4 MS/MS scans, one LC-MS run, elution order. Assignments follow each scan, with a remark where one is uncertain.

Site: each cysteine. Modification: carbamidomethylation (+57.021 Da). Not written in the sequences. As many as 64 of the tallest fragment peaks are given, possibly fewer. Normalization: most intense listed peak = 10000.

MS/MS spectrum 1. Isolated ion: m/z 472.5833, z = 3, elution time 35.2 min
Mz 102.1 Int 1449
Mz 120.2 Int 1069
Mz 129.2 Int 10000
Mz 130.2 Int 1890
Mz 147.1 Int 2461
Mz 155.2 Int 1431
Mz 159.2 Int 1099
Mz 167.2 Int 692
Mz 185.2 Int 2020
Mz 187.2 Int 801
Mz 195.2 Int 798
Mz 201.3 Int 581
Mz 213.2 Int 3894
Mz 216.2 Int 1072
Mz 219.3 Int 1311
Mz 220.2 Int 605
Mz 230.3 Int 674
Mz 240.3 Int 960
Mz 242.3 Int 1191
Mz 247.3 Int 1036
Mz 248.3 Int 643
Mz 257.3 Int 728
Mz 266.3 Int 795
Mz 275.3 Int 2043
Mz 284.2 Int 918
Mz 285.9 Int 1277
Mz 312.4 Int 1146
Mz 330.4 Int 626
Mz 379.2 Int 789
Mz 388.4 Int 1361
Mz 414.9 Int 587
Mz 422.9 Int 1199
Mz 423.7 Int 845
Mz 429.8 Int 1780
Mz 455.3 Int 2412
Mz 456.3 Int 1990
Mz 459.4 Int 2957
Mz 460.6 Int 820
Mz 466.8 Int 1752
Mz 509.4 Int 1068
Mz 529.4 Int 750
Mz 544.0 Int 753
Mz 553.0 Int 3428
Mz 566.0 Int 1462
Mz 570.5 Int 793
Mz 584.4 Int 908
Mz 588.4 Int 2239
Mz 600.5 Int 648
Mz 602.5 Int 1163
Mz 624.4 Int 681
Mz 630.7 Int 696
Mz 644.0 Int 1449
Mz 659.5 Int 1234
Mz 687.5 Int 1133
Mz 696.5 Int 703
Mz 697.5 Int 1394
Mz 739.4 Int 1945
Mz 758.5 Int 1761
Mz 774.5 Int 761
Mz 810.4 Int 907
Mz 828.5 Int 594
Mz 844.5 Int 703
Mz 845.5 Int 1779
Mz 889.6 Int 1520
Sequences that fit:
* [Delta:H(2)C(2)]-EGVSKDDAEALKK (90%)
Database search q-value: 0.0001
Marked peaks:
Mz 102.1 Int 1449 none
Mz 120.2 Int 1069 none
Mz 129.2 Int 10000 y1-H2O
Mz 130.2 Int 1890 none
Mz 147.1 Int 2461 y1
Mz 155.2 Int 1431 none
Mz 159.2 Int 1099 none
Mz 167.2 Int 692 none
Mz 185.2 Int 2020 a2
Mz 187.2 Int 801 none
Mz 195.2 Int 798 b2-H2O
Mz 201.3 Int 581 none
Mz 213.2 Int 3894 b2
Mz 216.2 Int 1072 none
Mz 219.3 Int 1311 none
Mz 220.2 Int 605 none
Mz 230.3 Int 674 y4^2
Mz 240.3 Int 960 none
Mz 242.3 Int 1191 none
Mz 247.3 Int 1036 none
Mz 248.3 Int 643 none
Mz 257.3 Int 728 y2-H2O
Mz 266.3 Int 795 none
Mz 275.3 Int 2043 y2
Mz 284.2 Int 918 a3
Mz 285.9 Int 1277 none
Mz 312.4 Int 1146 none
Mz 330.4 Int 626 y6^2
Mz 379.2 Int 789 none
Mz 388.4 Int 1361 y3
Mz 414.9 Int 587 b8^2
Mz 422.9 Int 1199 none
Mz 423.7 Int 845 none
Mz 429.8 Int 1780 none
Mz 455.3 Int 2412 none
Mz 456.3 Int 1990 none
Mz 459.4 Int 2957 y4
Mz 460.6 Int 820 y4+i
Mz 466.8 Int 1752 prec-H2O^3
Mz 509.4 Int 1068 y9^2 or b5-H2O
Mz 529.4 Int 750 none
Mz 544.0 Int 753 y10-H2O^2
Mz 553.0 Int 3428 y10^2
Mz 566.0 Int 1462 none
Mz 570.5 Int 793 y5-H2O
Mz 584.4 Int 908 none
Mz 588.4 Int 2239 y5
Mz 600.5 Int 648 none
Mz 602.5 Int 1163 y11^2
Mz 624.4 Int 681 b6-H2O
Mz 630.7 Int 696 none
Mz 644.0 Int 1449 none
Mz 659.5 Int 1234 y6
Mz 687.5 Int 1133 none
Mz 696.5 Int 703 none
Mz 697.5 Int 1394 none
Mz 739.4 Int 1945 b7-H2O
Mz 758.5 Int 1761 none
Mz 774.5 Int 761 y7
Mz 810.4 Int 907 b8-H2O
Mz 828.5 Int 594 b8
Mz 844.5 Int 703 none
Mz 845.5 Int 1779 none
Mz 889.6 Int 1520 y8

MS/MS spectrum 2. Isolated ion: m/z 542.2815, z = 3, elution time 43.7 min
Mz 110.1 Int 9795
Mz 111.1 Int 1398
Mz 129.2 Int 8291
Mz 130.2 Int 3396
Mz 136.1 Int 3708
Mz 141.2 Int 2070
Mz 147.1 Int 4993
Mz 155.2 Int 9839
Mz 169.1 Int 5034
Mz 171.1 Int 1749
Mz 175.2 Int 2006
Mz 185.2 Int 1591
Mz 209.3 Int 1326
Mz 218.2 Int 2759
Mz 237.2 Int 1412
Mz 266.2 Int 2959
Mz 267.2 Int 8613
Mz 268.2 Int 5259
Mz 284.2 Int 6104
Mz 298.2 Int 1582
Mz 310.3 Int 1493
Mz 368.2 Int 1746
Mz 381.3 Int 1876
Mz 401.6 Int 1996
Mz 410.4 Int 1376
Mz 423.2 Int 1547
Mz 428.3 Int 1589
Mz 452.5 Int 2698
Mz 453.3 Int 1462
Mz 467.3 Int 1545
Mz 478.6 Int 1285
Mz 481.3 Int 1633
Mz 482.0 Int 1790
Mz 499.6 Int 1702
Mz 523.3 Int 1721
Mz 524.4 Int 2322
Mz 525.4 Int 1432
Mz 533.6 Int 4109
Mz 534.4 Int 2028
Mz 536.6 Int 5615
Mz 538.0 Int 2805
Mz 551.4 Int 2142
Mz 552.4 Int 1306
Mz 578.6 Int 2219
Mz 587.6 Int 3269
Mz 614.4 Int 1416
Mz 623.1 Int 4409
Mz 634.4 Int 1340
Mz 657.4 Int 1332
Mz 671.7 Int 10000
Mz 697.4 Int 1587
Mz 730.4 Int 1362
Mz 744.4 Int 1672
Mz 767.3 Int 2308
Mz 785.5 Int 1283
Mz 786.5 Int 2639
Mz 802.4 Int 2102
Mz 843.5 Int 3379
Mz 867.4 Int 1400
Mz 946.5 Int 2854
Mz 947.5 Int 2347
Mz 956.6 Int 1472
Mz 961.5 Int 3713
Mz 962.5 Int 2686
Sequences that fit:
* [Delta:H(2)C(2)]-EKPAVLGHDEAAYAK (70%)
* none of these (30%)
Marked peaks:
Mz 110.1 Int 9795 Imm-H
Mz 111.1 Int 1398 none
Mz 129.2 Int 8291 y1-H2O
Mz 130.2 Int 3396 none
Mz 136.1 Int 3708 Imm-Y
Mz 141.2 Int 2070 none
Mz 147.1 Int 4993 y1
Mz 155.2 Int 9839 none
Mz 169.1 Int 5034 none
Mz 171.1 Int 1749 none
Mz 175.2 Int 2006 none
Mz 185.2 Int 1591 none
Mz 209.3 Int 1326 none
Mz 218.2 Int 2759 y2
Mz 237.2 Int 1412 none
Mz 266.2 Int 2959 none
Mz 267.2 Int 8613 none
Mz 268.2 Int 5259 none
Mz 284.2 Int 6104 b2
Mz 298.2 Int 1582 none
Mz 310.3 Int 1493 none
Mz 368.2 Int 1746 none
Mz 381.3 Int 1876 y3 or b3
Mz 401.6 Int 1996 none
Mz 410.4 Int 1376 none
Mz 423.2 Int 1547 none
Mz 428.3 Int 1589 none
Mz 452.5 Int 2698 none
Mz 453.3 Int 1462 none
Mz 467.3 Int 1545 none
Mz 478.6 Int 1285 none
Mz 481.3 Int 1633 y9^2
Mz 482.0 Int 1790 none
Mz 499.6 Int 1702 none
Mz 523.3 Int 1721 y5
Mz 524.4 Int 2322 none
Mz 525.4 Int 1432 none
Mz 533.6 Int 4109 none
Mz 534.4 Int 2028 none
Mz 536.6 Int 5615 prec-H2O^3
Mz 538.0 Int 2805 y10^2
Mz 551.4 Int 2142 b5
Mz 552.4 Int 1306 none
Mz 578.6 Int 2219 b11-H2O^2 or y11-H2O^2
Mz 587.6 Int 3269 y11^2 or b11^2
Mz 614.4 Int 1416 none
Mz 623.1 Int 4409 y12^2 or b12^2
Mz 634.4 Int 1340 y6-H2O
Mz 657.4 Int 1332 none
Mz 671.7 Int 10000 y13^2
Mz 697.4 Int 1587 none
Mz 730.4 Int 1362 none
Mz 744.4 Int 1672 none
Mz 767.3 Int 2308 y7
Mz 785.5 Int 1283 none
Mz 786.5 Int 2639 none
Mz 802.4 Int 2102 none
Mz 843.5 Int 3379 none
Mz 867.4 Int 1400 none
Mz 946.5 Int 2854 none
Mz 947.5 Int 2347 none
Mz 956.6 Int 1472 none
Mz 961.5 Int 3713 y9
Mz 962.5 Int 2686 y9+i

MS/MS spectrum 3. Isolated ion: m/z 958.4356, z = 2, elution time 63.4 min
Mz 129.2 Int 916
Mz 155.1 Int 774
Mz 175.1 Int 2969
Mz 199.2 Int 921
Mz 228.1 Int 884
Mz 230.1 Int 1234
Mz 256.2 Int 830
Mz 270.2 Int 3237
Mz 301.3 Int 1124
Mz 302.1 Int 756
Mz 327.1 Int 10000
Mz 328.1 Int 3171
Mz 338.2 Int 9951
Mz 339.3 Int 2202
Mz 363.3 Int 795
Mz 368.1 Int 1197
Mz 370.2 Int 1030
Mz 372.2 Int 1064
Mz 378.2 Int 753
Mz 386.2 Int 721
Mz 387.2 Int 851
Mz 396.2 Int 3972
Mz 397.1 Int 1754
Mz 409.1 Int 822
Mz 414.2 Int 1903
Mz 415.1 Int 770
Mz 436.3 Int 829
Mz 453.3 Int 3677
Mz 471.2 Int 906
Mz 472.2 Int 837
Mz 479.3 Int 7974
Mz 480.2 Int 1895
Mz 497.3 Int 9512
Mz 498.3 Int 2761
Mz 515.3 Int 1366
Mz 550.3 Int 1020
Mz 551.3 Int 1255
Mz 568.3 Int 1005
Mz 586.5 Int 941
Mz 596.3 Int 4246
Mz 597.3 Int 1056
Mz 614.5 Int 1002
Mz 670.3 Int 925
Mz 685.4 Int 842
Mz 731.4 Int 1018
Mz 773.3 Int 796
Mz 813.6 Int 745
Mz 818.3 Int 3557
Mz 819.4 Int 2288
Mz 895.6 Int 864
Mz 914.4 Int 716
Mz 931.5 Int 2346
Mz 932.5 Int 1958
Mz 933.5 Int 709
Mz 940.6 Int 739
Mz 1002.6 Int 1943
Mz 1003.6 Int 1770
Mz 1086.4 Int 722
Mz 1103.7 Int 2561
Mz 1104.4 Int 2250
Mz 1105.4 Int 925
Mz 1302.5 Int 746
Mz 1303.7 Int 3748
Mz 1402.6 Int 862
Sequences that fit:
* [Delta:H(2)C(2)]-AGDGSTVAQTALSYDDYR (90%)
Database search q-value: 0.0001
Marked peaks:
Mz 129.2 Int 916 none
Mz 155.1 Int 774 b2
Mz 175.1 Int 2969 y1
Mz 199.2 Int 921 none
Mz 228.1 Int 884 none
Mz 230.1 Int 1234 none
Mz 256.2 Int 830 none
Mz 270.2 Int 3237 b3
Mz 301.3 Int 1124 none
Mz 302.1 Int 756 none
Mz 327.1 Int 10000 b4
Mz 328.1 Int 3171 none
Mz 338.2 Int 9951 y2
Mz 339.3 Int 2202 none
Mz 363.3 Int 795 none
Mz 368.1 Int 1197 none
Mz 370.2 Int 1030 none
Mz 372.2 Int 1064 none
Mz 378.2 Int 753 none
Mz 386.2 Int 721 a5
Mz 387.2 Int 851 none
Mz 396.2 Int 3972 b5-H2O
Mz 397.1 Int 1754 none
Mz 409.1 Int 822 none
Mz 414.2 Int 1903 b5
Mz 415.1 Int 770 none
Mz 436.3 Int 829 y3-NH3
Mz 453.3 Int 3677 y3
Mz 471.2 Int 906 none
Mz 472.2 Int 837 none
Mz 479.3 Int 7974 none
Mz 480.2 Int 1895 none
Mz 497.3 Int 9512 b6-H2O
Mz 498.3 Int 2761 b6-H2O+i
Mz 515.3 Int 1366 b6
Mz 550.3 Int 1020 y4-H2O
Mz 551.3 Int 1255 y4-NH3
Mz 568.3 Int 1005 y4
Mz 586.5 Int 941 a7
Mz 596.3 Int 4246 b7-H2O
Mz 597.3 Int 1056 b7-H2O+i
Mz 614.5 Int 1002 b7
Mz 670.3 Int 925 none
Mz 685.4 Int 842 b8
Mz 731.4 Int 1018 y5
Mz 773.3 Int 796 none
Mz 813.6 Int 745 b9
Mz 818.3 Int 3557 y6
Mz 819.4 Int 2288 y6+i
Mz 895.6 Int 864 none
Mz 914.4 Int 716 none
Mz 931.5 Int 2346 y7
Mz 932.5 Int 1958 none
Mz 933.5 Int 709 none
Mz 940.6 Int 739 none
Mz 1002.6 Int 1943 y8
Mz 1003.6 Int 1770 none
Mz 1086.4 Int 722 y9-NH3
Mz 1103.7 Int 2561 y9
Mz 1104.4 Int 2250 none
Mz 1105.4 Int 925 none
Mz 1302.5 Int 746 y11
Mz 1303.7 Int 3748 none
Mz 1402.6 Int 862 none

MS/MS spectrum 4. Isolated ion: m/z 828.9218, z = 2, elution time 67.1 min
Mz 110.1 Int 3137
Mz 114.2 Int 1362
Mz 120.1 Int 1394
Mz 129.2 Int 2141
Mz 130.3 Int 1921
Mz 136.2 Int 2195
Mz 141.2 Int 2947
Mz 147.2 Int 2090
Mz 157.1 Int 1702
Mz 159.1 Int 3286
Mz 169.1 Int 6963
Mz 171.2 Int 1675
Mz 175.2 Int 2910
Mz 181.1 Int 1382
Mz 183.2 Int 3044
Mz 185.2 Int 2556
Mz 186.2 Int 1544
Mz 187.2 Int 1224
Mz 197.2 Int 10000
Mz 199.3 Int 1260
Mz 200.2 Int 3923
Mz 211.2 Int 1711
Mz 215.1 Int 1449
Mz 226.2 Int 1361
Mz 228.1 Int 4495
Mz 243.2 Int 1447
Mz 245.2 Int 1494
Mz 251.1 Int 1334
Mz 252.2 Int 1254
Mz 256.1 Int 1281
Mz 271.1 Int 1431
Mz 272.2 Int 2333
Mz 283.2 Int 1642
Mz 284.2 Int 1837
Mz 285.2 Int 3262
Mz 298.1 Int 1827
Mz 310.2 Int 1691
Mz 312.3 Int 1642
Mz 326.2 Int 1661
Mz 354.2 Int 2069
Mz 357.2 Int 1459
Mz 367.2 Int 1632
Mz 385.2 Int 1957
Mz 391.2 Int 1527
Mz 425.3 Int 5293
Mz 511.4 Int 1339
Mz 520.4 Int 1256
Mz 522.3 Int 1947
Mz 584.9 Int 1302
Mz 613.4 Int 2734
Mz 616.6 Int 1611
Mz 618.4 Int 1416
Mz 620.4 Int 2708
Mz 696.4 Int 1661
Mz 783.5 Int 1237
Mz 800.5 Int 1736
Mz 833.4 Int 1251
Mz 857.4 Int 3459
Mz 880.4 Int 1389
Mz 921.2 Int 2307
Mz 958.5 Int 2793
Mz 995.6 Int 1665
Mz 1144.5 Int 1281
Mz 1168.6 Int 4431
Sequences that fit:
* [Delta:H(2)C(2)]-VALDPLTGPM[Oxidation]PYQGR (90%)
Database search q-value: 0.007
Marked peaks:
Mz 110.1 Int 3137 none
Mz 114.2 Int 1362 none
Mz 120.1 Int 1394 none
Mz 129.2 Int 2141 none
Mz 130.3 Int 1921 none
Mz 136.2 Int 2195 Imm-Y
Mz 141.2 Int 2947 none
Mz 147.2 Int 2090 none
Mz 157.1 Int 1702 y1-H2O
Mz 159.1 Int 3286 none
Mz 169.1 Int 6963 a2
Mz 171.2 Int 1675 none
Mz 175.2 Int 2910 y1
Mz 181.1 Int 1382 none
Mz 183.2 Int 3044 none
Mz 185.2 Int 2556 none
Mz 186.2 Int 1544 none
Mz 187.2 Int 1224 none
Mz 197.2 Int 10000 b2
Mz 199.3 Int 1260 none
Mz 200.2 Int 3923 none
Mz 211.2 Int 1711 none
Mz 215.1 Int 1449 y2-NH3
Mz 226.2 Int 1361 none
Mz 228.1 Int 4495 none
Mz 243.2 Int 1447 none
Mz 245.2 Int 1494 none
Mz 251.1 Int 1334 none
Mz 252.2 Int 1254 none
Mz 256.1 Int 1281 none
Mz 271.1 Int 1431 none
Mz 272.2 Int 2333 none
Mz 283.2 Int 1642 none
Mz 284.2 Int 1837 none
Mz 285.2 Int 3262 none
Mz 298.1 Int 1827 none
Mz 310.2 Int 1691 b3
Mz 312.3 Int 1642 none
Mz 326.2 Int 1661 none
Mz 354.2 Int 2069 none
Mz 357.2 Int 1459 none
Mz 367.2 Int 1632 none
Mz 385.2 Int 1957 none
Mz 391.2 Int 1527 none
Mz 425.3 Int 5293 b4
Mz 511.4 Int 1339 none
Mz 520.4 Int 1256 none
Mz 522.3 Int 1947 b5
Mz 584.9 Int 1302 none
Mz 613.4 Int 2734 none
Mz 616.6 Int 1611 none
Mz 618.4 Int 1416 none
Mz 620.4 Int 2708 y5
Mz 696.4 Int 1661 none
Mz 783.5 Int 1237 none
Mz 800.5 Int 1736 none
Mz 833.4 Int 1251 none
Mz 857.4 Int 3459 none
Mz 880.4 Int 1389 none
Mz 921.2 Int 2307 none
Mz 958.5 Int 2793 none
Mz 995.6 Int 1665 none
Mz 1144.5 Int 1281 none
Mz 1168.6 Int 4431 none

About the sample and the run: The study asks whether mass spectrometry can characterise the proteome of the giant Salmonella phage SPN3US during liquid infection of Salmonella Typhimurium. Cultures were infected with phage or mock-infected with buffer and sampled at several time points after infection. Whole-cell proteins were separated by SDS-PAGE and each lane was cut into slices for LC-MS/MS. Sample details: organism: Salmonella enterica serovar Typhimurium; material: cells; medium: M9CA medium with glucose. Cleavage enzyme: trypsin. Source instrument: Orbitrap Fusion Lumos. Expect fragment mass errors of up to 0.5 m/z.